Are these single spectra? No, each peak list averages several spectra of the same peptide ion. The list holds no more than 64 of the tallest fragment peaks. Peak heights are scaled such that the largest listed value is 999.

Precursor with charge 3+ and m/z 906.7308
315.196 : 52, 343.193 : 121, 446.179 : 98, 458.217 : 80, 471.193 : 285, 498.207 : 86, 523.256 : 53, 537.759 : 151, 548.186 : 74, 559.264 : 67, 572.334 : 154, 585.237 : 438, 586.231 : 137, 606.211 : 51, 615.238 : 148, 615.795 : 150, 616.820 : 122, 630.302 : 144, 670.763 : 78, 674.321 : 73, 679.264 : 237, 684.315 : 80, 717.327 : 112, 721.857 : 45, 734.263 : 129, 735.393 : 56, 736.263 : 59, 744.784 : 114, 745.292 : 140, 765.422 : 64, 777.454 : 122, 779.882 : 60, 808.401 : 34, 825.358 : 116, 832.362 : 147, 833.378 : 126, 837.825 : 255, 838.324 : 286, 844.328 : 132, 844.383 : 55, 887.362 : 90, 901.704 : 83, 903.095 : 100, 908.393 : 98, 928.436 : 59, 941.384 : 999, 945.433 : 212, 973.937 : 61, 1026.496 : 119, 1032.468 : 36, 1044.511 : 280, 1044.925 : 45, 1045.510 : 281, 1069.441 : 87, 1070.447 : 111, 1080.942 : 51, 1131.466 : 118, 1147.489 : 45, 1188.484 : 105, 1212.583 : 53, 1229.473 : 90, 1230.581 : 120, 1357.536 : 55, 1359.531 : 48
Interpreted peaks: {"498.207": "y3", "585.237": "y4", "684.315": "y5", "844.328": "y6", "941.384": "y7", "471.193": "y7++", "1069.441": "y8", "1229.473": "y9", "615.238": "y9++", "1357.536": "y10", "679.264": "y10++", "744.784": "y11++", "837.825": "y12++", "887.362": "y13++", "1044.925": "y16++", "1188.484": "y19++", "343.193": "b4", "458.217": "b5", "559.264": "b6", "630.302": "b7", "717.327": "b8", "832.362": "b9", "945.433": "b10", "1044.511": "b11", "1230.581": "b12", "670.763": "y10-NH3++", "736.263": "y11-NH3++", "1026.496": "b11-H2O", "1212.583": "b12-H2O", "315.196": "a4", "446.179": "internal-WMQ", "548.186": "internal-MQC(+57.02)Q", "606.211": "internal-WMQC(+57.02)", "586.231": "y4 iso1", "745.292": "y11++ iso1", "833.378": "b9 iso1", "838.324": "y12++ iso1", "1045.510": "b11 iso1", "1070.447": "y8 iso1"}
Proposed peptide: SAAIDTASDLVWMQC(+57.02)QPC(+57.02)VSC(+57.02)YR
How sure: high
Modified residues: carbamidomethylation on C15, carbamidomethylation on C18 and carbamidomethylation on C21; Elemental formula: C113H176N32O38S4; Explained intensity: 75%; Backbone bonds with an ion: 17 of 22

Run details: organism=Zea mays. For these spectra the fragmentation method was CID.